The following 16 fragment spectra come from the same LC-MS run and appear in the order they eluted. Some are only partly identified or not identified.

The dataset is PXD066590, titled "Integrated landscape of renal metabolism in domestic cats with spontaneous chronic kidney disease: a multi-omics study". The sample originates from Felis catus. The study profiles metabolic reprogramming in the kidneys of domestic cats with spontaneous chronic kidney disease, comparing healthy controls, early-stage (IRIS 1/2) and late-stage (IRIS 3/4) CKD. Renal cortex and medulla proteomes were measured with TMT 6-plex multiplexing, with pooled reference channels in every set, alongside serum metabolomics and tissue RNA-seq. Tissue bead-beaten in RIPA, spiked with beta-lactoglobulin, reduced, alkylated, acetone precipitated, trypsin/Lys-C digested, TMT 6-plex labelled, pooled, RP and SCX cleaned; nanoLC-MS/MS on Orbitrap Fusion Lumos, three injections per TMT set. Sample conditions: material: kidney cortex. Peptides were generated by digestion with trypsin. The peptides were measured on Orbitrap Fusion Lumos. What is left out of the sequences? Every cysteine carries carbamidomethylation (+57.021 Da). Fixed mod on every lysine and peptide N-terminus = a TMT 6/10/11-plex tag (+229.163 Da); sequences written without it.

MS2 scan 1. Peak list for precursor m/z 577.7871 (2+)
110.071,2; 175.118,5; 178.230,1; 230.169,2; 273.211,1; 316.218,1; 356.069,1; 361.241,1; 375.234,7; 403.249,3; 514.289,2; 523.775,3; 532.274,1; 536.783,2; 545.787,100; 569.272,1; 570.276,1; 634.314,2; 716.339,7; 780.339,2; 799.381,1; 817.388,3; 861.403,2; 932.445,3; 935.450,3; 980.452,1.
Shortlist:
1. NSM[+15.9949]SDTVR (90%)
Molecular formula: C42[13C]4H80N13[15N]O18S; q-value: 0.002; Observed mass: 1153.560 Da; Stretches of unproven order: N1-D5, T6-V7
Peak assignments:
175.118: y1
375.234: y3
780.339: b5
980.452: b7
716.339: b5-CH4SO
817.388: b6-CH4SO
316.218: a1
403.249: a2
545.787: precursor-CH4SO++
569.272: precursor-NH3++
230.169: whole tag

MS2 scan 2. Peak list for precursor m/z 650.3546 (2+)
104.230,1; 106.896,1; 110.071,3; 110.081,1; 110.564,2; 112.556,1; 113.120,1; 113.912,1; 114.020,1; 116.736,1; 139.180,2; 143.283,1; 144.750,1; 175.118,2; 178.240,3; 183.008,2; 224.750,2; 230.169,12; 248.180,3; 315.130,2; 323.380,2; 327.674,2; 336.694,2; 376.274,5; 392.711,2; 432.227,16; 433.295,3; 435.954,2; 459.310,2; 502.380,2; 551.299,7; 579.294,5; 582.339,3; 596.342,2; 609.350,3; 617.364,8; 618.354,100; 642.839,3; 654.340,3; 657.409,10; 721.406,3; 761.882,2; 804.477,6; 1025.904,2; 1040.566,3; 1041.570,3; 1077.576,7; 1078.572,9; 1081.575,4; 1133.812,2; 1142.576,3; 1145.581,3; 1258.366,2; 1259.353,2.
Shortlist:
1. SDFPTM[+15.9949]K (90%)
Molecular formula: C52[13C]8H96N10[15N]2O17S; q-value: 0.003; Observed mass: 1298.695 Da; Stretches of unproven order: S1-D2, P4-M6
Peak assignments:
376.274: y1
721.406: y4
432.227: b2
579.294: b3
459.310: y2-CH4SO
657.409: y4-CH4SO
804.477: y5-CH4SO
551.299: a3
618.354: precursor-CH4SO++
230.169: whole tag

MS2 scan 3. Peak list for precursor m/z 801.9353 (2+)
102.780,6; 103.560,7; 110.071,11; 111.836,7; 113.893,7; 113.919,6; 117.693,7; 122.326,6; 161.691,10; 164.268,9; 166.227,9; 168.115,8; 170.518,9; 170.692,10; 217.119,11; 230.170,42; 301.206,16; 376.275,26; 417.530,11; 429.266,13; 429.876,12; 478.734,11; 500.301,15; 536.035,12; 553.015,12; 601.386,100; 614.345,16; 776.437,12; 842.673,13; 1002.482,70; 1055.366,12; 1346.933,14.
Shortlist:
1. RGEEWDPQK (75%)
Observed mass: 1601.856 Da
Peak assignments:
376.275: y1
601.386: y3
1002.482: b6
230.170: whole tag

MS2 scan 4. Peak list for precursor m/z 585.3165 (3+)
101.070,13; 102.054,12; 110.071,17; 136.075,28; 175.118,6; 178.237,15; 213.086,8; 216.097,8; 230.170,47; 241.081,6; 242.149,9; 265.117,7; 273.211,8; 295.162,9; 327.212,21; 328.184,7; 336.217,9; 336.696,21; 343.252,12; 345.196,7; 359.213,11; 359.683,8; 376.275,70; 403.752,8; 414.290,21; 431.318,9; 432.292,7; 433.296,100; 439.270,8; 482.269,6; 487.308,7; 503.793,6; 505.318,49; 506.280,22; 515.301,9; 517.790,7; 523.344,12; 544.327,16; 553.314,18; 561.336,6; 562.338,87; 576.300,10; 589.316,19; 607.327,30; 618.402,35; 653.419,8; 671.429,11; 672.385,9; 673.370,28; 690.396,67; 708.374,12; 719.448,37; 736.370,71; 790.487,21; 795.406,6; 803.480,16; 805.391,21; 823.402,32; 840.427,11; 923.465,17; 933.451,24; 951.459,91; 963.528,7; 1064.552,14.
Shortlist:
1. EFTESQLQEGK (99%)
Molecular formula: C71[13C]8H126N16[15N]2O26; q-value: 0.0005; Observed mass: 1752.928 Da; Stretches of unproven order: none
Peak assignments:
376.275: y1
433.296: y2
562.338: y3
690.396: y4
803.480: y5
359.213: b1
506.280: b2
607.327: b3
736.370: b4
823.402: b5
951.459: b6
1064.552: b7
544.327: y3-H2O
672.385: y4-H2O
673.370: y4-NH3
336.696: y4-H2O++
589.316: b3-H2O
805.391: b5-H2O
933.451: b6-H2O
708.374: a4
795.406: a5
923.465: a6
216.097: int. SQ
242.149: int. QL
101.070: imm(Q)
102.054: imm(E)
230.170: whole tag

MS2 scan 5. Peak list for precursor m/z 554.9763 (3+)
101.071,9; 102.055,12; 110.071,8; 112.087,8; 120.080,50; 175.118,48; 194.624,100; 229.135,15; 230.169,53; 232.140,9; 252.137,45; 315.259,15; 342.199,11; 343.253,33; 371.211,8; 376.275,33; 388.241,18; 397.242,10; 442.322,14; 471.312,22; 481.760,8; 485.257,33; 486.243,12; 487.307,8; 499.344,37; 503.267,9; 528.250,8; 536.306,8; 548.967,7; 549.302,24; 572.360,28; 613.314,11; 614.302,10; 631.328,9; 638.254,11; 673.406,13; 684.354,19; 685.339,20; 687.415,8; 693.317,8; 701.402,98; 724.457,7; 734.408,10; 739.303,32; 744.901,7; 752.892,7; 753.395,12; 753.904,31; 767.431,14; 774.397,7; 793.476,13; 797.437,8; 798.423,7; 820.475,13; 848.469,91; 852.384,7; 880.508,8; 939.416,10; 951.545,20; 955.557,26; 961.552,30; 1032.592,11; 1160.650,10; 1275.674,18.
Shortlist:
1. LQTEFLAQDGRR (99%)
Molecular formula: C69[13C]4H120N21[15N]O22; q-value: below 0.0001; Observed mass: 1661.907 Da; Stretches of unproven order: G10-R11
Peak assignments:
175.118: y1
388.241: y3
194.624: y3++
503.267: y4
252.137: y4++
631.328: y5
481.760: y8++
343.253: b1
471.312: b2
572.360: b3
701.402: b4
848.469: b5
961.552: b6
1032.592: b7
1160.650: b8
1275.674: b9
744.901: b11++
371.211: y3-NH3
485.257: y4-H2O
486.243: y4-NH3
613.314: y5-H2O
614.302: y5-NH3
684.354: y6-H2O
685.339: y6-NH3
797.437: y7-H2O
798.423: y7-NH3
315.259: a1
673.406: a4
820.475: a5
548.967: precursor-H2O+++
549.302: precursor-NH3+++
101.071: imm(Q)
102.055: imm(E)
112.087: imm(R-NH3)
120.080: imm(F)
230.169: whole tag

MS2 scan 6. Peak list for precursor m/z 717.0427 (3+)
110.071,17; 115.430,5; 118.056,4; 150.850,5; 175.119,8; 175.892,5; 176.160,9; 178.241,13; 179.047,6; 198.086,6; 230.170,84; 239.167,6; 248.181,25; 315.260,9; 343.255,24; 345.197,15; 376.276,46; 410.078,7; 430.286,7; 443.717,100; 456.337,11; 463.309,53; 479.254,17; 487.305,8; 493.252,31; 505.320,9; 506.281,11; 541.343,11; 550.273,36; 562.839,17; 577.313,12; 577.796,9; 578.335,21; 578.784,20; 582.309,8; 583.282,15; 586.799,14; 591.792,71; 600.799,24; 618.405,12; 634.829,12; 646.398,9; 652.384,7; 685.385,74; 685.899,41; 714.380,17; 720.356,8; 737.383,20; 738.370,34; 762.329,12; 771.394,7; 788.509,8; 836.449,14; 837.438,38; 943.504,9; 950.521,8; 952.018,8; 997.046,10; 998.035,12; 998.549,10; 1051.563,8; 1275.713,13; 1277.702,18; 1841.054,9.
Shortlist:
1. FEAHGDVNTIVCNSK (99%)
Molecular formula: C87[13C]8H151N23[15N]2O29S; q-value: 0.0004; Observed mass: 2148.106 Da; Stretches of unproven order: F1-E2, C12-N13
Peak assignments:
376.276: y1
463.309: y2
737.383: y4
836.449: y5
506.281: b2
577.313: b3
714.380: b4
771.394: b5
443.717: b6++
493.252: b7++
550.273: b8++
600.799: b9++
720.356: y4-NH3
591.792: b9-H2O++
110.071: imm(H)
230.170: whole tag

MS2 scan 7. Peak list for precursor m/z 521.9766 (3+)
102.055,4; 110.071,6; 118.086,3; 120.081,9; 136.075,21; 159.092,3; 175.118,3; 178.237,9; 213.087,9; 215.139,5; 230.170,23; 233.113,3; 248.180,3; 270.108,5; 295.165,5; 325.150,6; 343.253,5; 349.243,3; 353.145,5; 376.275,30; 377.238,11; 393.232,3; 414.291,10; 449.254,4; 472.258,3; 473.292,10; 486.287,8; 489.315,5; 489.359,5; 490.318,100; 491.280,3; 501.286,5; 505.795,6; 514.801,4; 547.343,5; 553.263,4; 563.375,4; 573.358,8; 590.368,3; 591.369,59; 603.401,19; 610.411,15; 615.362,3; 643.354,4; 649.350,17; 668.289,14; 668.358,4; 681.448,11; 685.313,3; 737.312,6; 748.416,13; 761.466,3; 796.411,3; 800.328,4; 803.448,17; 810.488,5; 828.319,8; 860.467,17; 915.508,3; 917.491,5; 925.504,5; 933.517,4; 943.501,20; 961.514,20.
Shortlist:
1. FLTPDGTINK (99%)
Molecular formula: C66[13C]8H120N14[15N]2O20; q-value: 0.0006; Observed mass: 1562.908 Da; Stretches of unproven order: P4-D5, I8-N9
Peak assignments:
376.275: y1
603.401: y3
761.466: y5
377.238: b1
490.318: b2
591.369: b3
803.448: b5
860.467: b6
961.514: b7
473.292: y2-NH3
573.358: b3-H2O
943.501: b7-H2O
349.243: a1
563.375: a3
933.517: a7
213.087: int. PD
215.139: int. LT
270.108: int. PDG
120.081: imm(F)
230.170: whole tag

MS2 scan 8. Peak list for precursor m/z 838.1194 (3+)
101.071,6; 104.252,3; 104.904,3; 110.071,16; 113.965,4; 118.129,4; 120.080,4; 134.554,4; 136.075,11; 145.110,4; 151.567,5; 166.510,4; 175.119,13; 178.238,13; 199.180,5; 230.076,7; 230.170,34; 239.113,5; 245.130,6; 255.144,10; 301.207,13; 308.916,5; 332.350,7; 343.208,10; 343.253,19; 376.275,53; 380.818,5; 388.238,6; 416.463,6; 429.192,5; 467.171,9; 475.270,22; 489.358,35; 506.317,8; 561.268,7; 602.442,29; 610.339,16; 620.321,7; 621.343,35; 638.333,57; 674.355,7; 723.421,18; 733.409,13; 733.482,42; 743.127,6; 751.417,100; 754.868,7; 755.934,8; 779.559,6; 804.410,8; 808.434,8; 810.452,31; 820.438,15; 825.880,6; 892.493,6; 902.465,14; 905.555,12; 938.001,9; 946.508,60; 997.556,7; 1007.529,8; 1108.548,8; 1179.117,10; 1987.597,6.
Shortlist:
1. IYDPNNNRYEVPVPLNIPR (90%)
Molecular formula: C111[13C]4H179N30[15N]O32; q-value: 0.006; Observed mass: 2511.336 Da; Stretches of unproven order: P4-E10, P12-V13, P14-L15, N16-P18
Peak assignments:
175.119: y1
905.555: y8
946.508: y16++
343.253: b1
506.317: b2
621.343: b3
754.868: b10++
902.465: b13++
1007.529: b15++
255.144: y2-NH3
938.001: y16-NH3++
136.075: imm(Y)
230.170: whole tag

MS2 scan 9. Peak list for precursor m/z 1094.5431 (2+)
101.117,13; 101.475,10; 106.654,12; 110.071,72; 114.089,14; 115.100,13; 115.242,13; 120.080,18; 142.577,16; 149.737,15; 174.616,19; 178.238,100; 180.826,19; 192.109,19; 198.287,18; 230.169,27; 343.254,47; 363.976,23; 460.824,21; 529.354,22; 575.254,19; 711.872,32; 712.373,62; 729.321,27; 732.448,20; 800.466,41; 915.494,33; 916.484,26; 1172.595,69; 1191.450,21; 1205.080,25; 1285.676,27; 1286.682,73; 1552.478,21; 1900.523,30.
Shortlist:
1. IVSVGDDQEIHIYDCPV (90%)
Molecular formula: C93[13C]4H151N22[15N]O32S; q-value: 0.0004; Observed mass: 2187.072 Da; Stretches of unproven order: V2-S3, V4-D6, Q8-E9, I12-V17
Peak assignments:
343.254: b1
529.354: b3
800.466: b6
915.494: b7
1172.595: b9
1285.676: b10
711.872: b11++
110.071: imm(H)
230.169: whole tag

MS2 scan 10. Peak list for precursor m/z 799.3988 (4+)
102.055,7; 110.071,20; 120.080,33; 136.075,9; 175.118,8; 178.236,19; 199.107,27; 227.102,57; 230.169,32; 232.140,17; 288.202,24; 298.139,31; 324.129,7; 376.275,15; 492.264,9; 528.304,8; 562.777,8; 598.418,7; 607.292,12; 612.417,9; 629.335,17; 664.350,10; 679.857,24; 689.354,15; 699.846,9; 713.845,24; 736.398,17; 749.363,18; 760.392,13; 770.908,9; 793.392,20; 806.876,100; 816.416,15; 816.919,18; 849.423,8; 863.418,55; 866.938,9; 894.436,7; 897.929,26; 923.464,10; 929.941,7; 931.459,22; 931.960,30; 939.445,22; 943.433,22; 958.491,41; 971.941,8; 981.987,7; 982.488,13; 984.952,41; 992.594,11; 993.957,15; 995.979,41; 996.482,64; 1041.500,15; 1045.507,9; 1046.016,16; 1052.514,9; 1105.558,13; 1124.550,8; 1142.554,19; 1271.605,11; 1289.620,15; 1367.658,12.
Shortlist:
1. DLLNRVDSDTLCTEEVFPTAGAGTDLR (99%)
Molecular formula: C132[13C]4H221N36[15N]O49S; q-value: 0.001; Observed mass: 3193.566 Da; Stretches of unproven order: D1-D7, S8-D9, P18-T19, G21-D25
Peak assignments:
175.118: y1
288.202: y2
689.354: y7
760.392: y8
958.491: y10
1105.558: y11
528.304: b7++
629.335: b9++
679.857: b10++
736.398: b11++
816.416: b12++
866.938: b13++
931.459: b14++
995.979: b15++
1045.507: b16++
102.055: imm(E)
120.080: imm(F)
230.169: whole tag
816.919: b12++ isotope
931.960: b14++ isotope
996.482: b15++ isotope
1046.016: b16++ isotope

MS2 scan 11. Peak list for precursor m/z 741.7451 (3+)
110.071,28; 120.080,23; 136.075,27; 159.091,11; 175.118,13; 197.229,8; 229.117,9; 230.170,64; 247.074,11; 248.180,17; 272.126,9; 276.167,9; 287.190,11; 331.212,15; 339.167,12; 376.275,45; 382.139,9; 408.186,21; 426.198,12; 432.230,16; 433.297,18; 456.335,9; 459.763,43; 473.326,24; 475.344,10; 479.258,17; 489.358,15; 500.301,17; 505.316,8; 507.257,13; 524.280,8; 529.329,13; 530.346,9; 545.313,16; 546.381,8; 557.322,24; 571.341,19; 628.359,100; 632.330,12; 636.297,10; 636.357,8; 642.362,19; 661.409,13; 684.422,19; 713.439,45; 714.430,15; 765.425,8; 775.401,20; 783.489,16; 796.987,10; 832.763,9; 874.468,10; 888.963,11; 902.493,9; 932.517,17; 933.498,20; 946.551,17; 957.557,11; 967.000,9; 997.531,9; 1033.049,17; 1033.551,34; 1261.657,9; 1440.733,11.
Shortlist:
1. GVNAIVYMIDAADREK (99%)
Molecular formula: C92[13C]8H165N23[15N]2O29S; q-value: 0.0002; Observed mass: 2222.213 Da; Stretches of unproven order: V2-N3, M8-I9, A11-D13
Peak assignments:
376.275: y1
505.316: y2
331.212: y3++
459.763: y6++
1033.551: y7
1440.733: y10
287.190: b1
500.301: b3
571.341: b4
684.422: b5
783.489: b6
946.551: b7
136.075: imm(Y)
230.170: whole tag

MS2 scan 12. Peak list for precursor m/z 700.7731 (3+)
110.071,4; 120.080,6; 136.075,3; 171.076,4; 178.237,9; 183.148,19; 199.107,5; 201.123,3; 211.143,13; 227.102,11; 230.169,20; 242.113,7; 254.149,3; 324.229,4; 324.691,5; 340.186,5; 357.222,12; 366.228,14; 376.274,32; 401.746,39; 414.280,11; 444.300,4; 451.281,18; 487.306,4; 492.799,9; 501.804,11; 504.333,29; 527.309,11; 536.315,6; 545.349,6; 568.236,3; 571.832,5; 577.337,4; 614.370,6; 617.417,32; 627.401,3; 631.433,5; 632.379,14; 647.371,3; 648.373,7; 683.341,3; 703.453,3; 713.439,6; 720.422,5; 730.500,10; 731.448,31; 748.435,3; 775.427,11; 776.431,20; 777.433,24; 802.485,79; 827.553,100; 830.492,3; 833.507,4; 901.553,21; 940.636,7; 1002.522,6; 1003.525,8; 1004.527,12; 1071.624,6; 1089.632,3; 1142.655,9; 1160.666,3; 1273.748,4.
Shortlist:
1. TITSVAVTSALPIIQK (99%)
Molecular formula: C90[13C]8H172N20[15N]2O27; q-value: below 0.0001; Observed mass: 2099.297 Da; Stretches of unproven order: T1-I2, T8-S9
Peak assignments:
376.274: y1
504.333: y2
617.417: y3
730.500: y4
827.553: y5
414.280: y5++
940.636: y6
444.300: b2
545.349: b3
632.379: b4
731.448: b5
802.485: b6
901.553: b7
1089.632: b9
1160.666: b10
1273.748: b11
487.306: y2-NH3
614.370: b4-H2O
713.439: b5-H2O
1071.624: b9-H2O
1142.655: b10-H2O
703.453: a5
183.148: int. LP-CO
201.123: int. VT
211.143: int. LP
324.229: int. LPI
230.169: whole tag

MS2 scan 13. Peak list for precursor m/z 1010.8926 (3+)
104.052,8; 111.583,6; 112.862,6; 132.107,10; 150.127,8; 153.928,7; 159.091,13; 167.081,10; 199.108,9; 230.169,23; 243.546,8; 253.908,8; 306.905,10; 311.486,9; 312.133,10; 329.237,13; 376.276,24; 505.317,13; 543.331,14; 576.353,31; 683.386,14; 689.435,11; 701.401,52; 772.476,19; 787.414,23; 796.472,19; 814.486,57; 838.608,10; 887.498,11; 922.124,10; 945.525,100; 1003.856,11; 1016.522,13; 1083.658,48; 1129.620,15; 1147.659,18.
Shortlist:
1. VVDASIMPSVVSGNLNAPTIM[+15.9949]IAEK (90%)
Molecular formula: C127[13C]8H230N30[15N]2O41S2; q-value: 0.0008; Observed mass: 3029.656 Da; Stretches of unproven order: V2-D3, A4-S5, P8-S9, V10-A17, P18-M21
Peak assignments:
376.276: y1
505.317: y2
576.353: y3
689.435: y4
1147.659: y8
329.237: b1
543.331: b3
701.401: b5
814.486: b6
945.525: b7
1129.620: b9
772.476: y5-CH4SO
1083.658: y8-CH4SO
683.386: b5-H2O
796.472: b6-H2O
199.108: int. PT
104.052: imm(M)
230.169: whole tag

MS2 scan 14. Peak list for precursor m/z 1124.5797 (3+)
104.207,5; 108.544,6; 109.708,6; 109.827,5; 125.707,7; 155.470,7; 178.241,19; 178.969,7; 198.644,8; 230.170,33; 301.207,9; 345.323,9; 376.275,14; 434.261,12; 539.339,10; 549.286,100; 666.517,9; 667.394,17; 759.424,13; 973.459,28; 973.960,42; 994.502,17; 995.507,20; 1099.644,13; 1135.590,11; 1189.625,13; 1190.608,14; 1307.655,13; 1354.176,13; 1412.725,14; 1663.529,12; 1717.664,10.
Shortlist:
1. GFDPLLNLVLDGTVEYMRDPDDQYK (90%)
Molecular formula: C146[13C]8H237N33[15N]2O47S; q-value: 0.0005; Observed mass: 3370.717 Da; Stretches of unproven order: G1-F2, P4-L5, L6-L8, V9-D11, G12-D19, P20-D22
Peak assignments:
376.275: y1
539.339: y2
667.394: y3
994.502: y6
973.459: y14++
434.261: b2
549.286: b3
759.424: b5
1099.644: b8
1189.625: b19++
230.170: whole tag
973.960: y14++ isotope
995.507: y6 isotope

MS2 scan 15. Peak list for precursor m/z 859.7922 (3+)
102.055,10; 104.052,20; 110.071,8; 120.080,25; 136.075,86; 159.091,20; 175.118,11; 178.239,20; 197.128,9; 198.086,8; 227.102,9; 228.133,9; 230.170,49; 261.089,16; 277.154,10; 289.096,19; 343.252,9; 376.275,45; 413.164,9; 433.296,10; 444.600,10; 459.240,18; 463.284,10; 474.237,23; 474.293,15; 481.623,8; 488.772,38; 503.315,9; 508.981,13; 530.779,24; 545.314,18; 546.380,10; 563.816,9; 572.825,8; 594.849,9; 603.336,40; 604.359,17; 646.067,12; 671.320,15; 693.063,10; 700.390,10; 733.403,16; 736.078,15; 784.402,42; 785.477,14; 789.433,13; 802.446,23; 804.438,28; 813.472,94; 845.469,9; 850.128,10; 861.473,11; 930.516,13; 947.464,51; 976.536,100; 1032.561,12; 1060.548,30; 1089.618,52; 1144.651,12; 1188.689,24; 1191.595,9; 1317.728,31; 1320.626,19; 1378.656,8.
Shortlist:
1. NDPDLYLMELLNLAENNK (99%)
Molecular formula: C108[13C]8H187N25[15N]2O36S; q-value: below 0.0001; Observed mass: 2576.355 Da; Stretches of unproven order: N1-D2, P3-D4, L11-L13
Peak assignments:
376.275: y1
604.359: y3
733.403: y4
804.438: y5
1144.651: y8
572.825: y8++
459.240: b2
671.320: b4
784.402: b5
947.464: b6
1060.548: b7
1191.595: b8
1320.626: b9
563.816: y8-H2O++
102.055: imm(E)
104.052: imm(M)
136.075: imm(Y)
230.170: whole tag

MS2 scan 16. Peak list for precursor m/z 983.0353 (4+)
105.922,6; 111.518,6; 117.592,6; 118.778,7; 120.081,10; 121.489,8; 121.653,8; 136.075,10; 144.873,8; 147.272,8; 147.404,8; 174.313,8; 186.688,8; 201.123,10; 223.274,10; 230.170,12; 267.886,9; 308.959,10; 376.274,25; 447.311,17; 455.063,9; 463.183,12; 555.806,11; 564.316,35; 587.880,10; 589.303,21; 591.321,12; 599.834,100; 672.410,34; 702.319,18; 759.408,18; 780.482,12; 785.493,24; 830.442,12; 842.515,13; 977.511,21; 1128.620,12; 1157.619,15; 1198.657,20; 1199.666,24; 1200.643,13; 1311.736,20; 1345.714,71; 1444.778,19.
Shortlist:
1. SLLELGGNNAIIAFEDADLSLVVPSALFAAVGTAGQR (90%)
Molecular formula: C173[13C]4H287N44[15N]O55; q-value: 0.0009; Observed mass: 3928.112 Da; Stretches of unproven order: S1-E4, G7-A10, I12-V22, P24-L27, A30-V31, G32-R37
Peak assignments:
589.303: y6
759.408: y8
830.442: y9
977.511: y10
1345.714: y14
1444.778: y15
672.410: b4
785.493: b5
842.515: b6
1198.657: b10
1311.736: b11
463.183: int. AFED
120.081: imm(F)
230.170: whole tag
1199.666: b10 isotope